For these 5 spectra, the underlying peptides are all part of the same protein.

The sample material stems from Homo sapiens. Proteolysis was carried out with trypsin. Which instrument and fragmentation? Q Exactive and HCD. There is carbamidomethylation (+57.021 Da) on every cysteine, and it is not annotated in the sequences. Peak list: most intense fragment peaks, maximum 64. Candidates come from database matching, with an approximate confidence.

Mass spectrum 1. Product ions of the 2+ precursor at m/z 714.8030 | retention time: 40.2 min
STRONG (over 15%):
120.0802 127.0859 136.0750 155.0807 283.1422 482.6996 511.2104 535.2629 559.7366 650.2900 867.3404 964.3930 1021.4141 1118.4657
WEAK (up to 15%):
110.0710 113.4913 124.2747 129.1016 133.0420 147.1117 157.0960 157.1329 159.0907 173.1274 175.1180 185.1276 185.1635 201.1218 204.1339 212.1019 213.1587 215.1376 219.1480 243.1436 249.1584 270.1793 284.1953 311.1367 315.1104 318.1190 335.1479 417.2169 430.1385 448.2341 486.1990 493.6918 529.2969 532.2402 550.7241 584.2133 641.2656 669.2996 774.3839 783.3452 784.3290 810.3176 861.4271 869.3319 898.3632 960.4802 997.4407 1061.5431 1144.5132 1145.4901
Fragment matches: Imm-F at 120.0802, int(PG-CO) at 127.0859, Imm-C(cam) at 133.0420, Imm-Y at 136.0750, int(PG) at 155.0807, int(SL-CO) at 173.1274, y1 at 175.1180, int(SL) at 201.1218, int(GPG) at 212.1019, a2 at 283.1422, b2 at 311.1367, int(PGC) at 315.1104, y2-NH3 at 318.1190, y2 at 335.1479, int(PGCD) at 430.1385, y3 at 448.2341, y8^2+ at 482.6996, y9^2+ at 511.2104, y4 at 535.2629, y10^2+ at 559.7366, int(PGPGCD) at 584.2133, y11^2+ at 641.2656, y5 at 650.2900, y6 at 810.3176, y7 at 867.3404, y8 at 964.3930, y9 at 1021.4141, y10 at 1118.4657
Potential peptides:
1. FYPGPGCDSLCR: 99%

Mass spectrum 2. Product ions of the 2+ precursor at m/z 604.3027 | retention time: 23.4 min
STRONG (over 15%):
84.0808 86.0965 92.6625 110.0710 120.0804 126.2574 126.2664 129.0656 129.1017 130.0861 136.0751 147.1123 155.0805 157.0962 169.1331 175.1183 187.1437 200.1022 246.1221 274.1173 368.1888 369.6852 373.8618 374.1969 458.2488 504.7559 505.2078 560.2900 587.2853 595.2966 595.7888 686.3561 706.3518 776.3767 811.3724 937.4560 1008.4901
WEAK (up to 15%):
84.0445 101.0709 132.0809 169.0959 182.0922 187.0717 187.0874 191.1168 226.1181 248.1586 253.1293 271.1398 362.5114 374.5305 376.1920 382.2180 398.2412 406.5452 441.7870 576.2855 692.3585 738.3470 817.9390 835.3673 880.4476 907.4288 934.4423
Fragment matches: Imm-E-H2O at 84.0445, a1 at 101.0709, Imm-H at 110.0710, y1 at 175.1183, b2-H2O at 182.0922, b2 at 200.1022, b3-H2O at 253.1293, b3 at 271.1398, y3 at 458.2488, y9^2+ at 504.7559, b6-NH3 at 505.2078, y4 at 587.2853, p-H2O^2+ at 595.2966, p-NH3^2+ at 595.7888, y5 at 686.3561, y7 at 880.4476, y8 at 937.4560, y9 at 1008.4901
Potential peptides:
1. QAAGGHVEPWR: 99%

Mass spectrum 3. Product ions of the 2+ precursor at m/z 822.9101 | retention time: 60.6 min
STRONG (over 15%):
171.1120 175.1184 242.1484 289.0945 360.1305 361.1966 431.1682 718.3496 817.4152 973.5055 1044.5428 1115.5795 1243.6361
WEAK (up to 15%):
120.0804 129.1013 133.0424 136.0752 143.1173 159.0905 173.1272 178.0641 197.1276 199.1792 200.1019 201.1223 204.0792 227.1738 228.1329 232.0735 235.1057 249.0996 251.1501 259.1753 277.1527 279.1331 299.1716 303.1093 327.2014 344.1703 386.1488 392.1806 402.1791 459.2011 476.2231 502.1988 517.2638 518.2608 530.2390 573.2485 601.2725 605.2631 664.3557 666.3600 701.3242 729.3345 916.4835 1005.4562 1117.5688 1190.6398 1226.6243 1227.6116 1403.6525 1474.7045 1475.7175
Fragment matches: Imm-C(cam) at 133.0424, a2 at 143.1173, Imm-W at 159.0905, b2 at 171.1120, y1 at 175.1184, int(QA) at 200.1019, int(AC-CO) at 204.0792, int(AGV) at 228.1329, int(AC) at 232.0735, b3 at 242.1484, int(CQ) at 289.0945, int(AAGV) at 299.1716, int(AAC) at 303.1093, int(AGVV) at 327.2014, y2-NH3 at 344.1703, int(ACQ) at 360.1305, y2 at 361.1966, b4 at 402.1791, int(AACQ) at 431.1682, y3-NH3 at 459.2011, y3 at 476.2231, b5 at 530.2390, b6 at 601.2725, y4 at 605.2631, y5-NH3 at 701.3242, y5 at 718.3496, b8 at 729.3345, y6 at 817.4152, y7 at 916.4835, y8 at 973.5055, y9 at 1044.5428, y10 at 1115.5795, y11 at 1243.6361, y13 at 1474.7045, y13 13C at 1475.7175
Potential peptides:
1. VAACQAAGVVIEDWR: 99%

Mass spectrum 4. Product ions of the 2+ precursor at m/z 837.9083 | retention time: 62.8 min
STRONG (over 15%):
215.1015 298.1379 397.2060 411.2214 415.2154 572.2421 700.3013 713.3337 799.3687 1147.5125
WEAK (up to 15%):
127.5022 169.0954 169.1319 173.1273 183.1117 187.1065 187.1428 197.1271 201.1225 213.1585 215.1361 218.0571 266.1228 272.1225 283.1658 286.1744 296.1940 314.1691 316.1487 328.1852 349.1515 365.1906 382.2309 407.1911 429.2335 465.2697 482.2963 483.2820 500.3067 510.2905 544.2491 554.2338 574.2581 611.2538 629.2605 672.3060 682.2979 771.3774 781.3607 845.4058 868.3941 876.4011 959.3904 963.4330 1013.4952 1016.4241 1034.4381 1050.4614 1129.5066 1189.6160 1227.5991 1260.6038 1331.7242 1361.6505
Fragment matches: int(VT-CO) at 173.1273, int(VT-H2O) at 183.1117, a2 at 187.1065, int(TL-CO) at 187.1428, int(TL-H2O) at 197.1271, int(VT) at 201.1225, b2 at 215.1015, int(TL) at 215.1361, int(CG) at 218.0571, int(HGA) at 266.1228, int(PSS) at 272.1225, a3 at 286.1744, int(DVT-H2O) at 298.1379, b3 at 314.1691, int(DVT) at 316.1487, y3 at 349.1515, int(HGAV) at 365.1906, b4-H2O at 397.2060, b4 at 415.2154, int(DVTL) at 429.2335, b5-H2O at 510.2905, int(PSSYH) at 572.2421, y11^2+ at 574.2581, int(PSSYHG) at 629.2605, y7 at 713.3337, y8 at 876.4011, y9 at 963.4330, y10 at 1050.4614, y11-H2O at 1129.5066, y11 at 1147.5125, b12 at 1227.5991, y12 at 1260.6038, y13 at 1361.6505
Potential peptides:
1. VDVTLPSSYHGAVCGL: 99%

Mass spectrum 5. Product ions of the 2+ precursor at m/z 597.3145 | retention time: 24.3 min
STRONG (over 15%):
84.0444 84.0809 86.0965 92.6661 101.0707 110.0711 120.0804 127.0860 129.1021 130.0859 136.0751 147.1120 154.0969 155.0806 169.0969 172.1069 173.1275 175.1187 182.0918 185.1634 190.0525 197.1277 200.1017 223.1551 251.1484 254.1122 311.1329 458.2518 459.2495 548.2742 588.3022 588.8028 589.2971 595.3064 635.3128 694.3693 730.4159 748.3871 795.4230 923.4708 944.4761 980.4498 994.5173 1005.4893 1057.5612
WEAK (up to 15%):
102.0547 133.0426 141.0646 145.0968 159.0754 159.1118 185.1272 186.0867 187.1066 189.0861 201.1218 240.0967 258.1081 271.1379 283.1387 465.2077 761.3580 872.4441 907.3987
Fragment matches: Imm-Q-NH3 at 84.0444, a1 at 101.0707, Imm-H at 110.0711, a2 at 172.1069, y1 at 175.1187, b2-H2O at 182.0918, b2 at 200.1017, b3-NH3 at 254.1122, b3 at 271.1379, b4-NH3 at 311.1329, y3 at 458.2518, p-H2O^2+ at 588.3022, p-NH3^2+ at 588.8028, y4 at 595.3064, y5 at 694.3693, y6 at 795.4230, y8 at 923.4708, y9 at 994.5173
Potential peptides:
1. QAAGATVHPWR: 99%

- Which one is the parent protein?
  IgGFc-binding protein (FCGBP, Q9Y6R7).